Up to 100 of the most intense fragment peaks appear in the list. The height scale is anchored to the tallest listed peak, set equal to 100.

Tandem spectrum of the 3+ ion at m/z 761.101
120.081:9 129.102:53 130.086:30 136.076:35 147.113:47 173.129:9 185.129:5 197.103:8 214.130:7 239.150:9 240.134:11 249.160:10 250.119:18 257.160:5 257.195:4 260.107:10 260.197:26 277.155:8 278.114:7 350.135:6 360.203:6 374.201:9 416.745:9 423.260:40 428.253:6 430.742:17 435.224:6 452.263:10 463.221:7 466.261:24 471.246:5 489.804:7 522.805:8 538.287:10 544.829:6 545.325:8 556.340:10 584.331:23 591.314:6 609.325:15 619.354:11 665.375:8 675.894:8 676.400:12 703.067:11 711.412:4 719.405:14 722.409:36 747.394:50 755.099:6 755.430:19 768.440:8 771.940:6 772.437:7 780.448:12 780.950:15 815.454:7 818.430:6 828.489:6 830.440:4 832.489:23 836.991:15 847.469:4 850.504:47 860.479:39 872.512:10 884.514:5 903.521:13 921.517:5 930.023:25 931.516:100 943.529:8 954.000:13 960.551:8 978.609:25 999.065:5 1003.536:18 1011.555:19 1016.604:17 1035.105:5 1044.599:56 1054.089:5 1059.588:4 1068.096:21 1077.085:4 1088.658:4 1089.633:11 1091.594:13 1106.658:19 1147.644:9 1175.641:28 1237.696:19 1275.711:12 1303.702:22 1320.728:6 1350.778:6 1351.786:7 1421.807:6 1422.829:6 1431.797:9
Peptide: GRAWLYLALMQKKLADYLK, 0.99
Modified residues: none | Matched intensity: 80% | Protein: RUN and FYVE domain-containing protein 1 (RUFY1, Q96T51) | Protein positions: 207-225 | Taxon: Homo sapiens | Neutral mass: 2280.281 Da
Fragment annotation: y1 (147.113) | y2 (260.197) | y3 (423.260) | y4 (538.287) | y5 (609.325) | y6 (722.409) | y7 (850.504) | y8(2+) (489.804) | y9 (1106.658) | y10 (1237.696) | y10(2+) (619.354) | y11 (1350.778) | y11(2+) (675.894) | y12(2+) (711.412) | y16(2+) (999.065) | b2 (214.130) | b4 (471.246) | b5 (584.331) | b6 (747.394) | b6(2+) (374.201) | b7 (860.479) | b7(2+) (430.742) | b8 (931.516) | b8(2+) (466.261) | b9 (1044.599) | b9(2+) (522.805) | b10 (1175.641) | b11 (1303.702) | b12 (1431.797) | b13(2+) (780.448) | b14(2+) (836.991) | b15(2+) (872.512) | b16(2+) (930.023) | b17(2+) (1011.555) | b18(2+) (1068.096) | y1-H2O (129.102) | y1-NH3 (130.086) | y5-H2O (591.314) | y7-H2O (832.489) | y9-NH3 (1089.633) | y9-H2O(2+) (544.829) | b2-NH3 (197.103) | b13-NH3(2+) (771.940) | b16-NH3(2+) (921.517) | b18-NH3(2+) (1059.588) | a5 (556.340) | a8 (903.521) | a9 (1016.604) | a10 (1147.644) | a11 (1275.711) | parent-H2O(3+) (755.099) | parent-NH3(3+) (755.430) | int. LA (185.129) | int. LY-CO (249.160) | int. QK (257.160) | int. KK (257.195) | int. MQ (260.107) | int. LY (277.155) | int. ADY (350.135) | int. KLAD (428.253) | int. LADY (463.221) | Y immonium (136.076) | y9-H2O(2+) M+1 (545.325) | y11(2+) M+1 (676.400) | b13-NH3(2+) M+1 (772.437) | b13(2+) M+1 (780.950) | y11 M+1 (1351.786)

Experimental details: Organism of origin: Homo sapiens. Digestion enzyme: trypsin. Fragmented by HCD.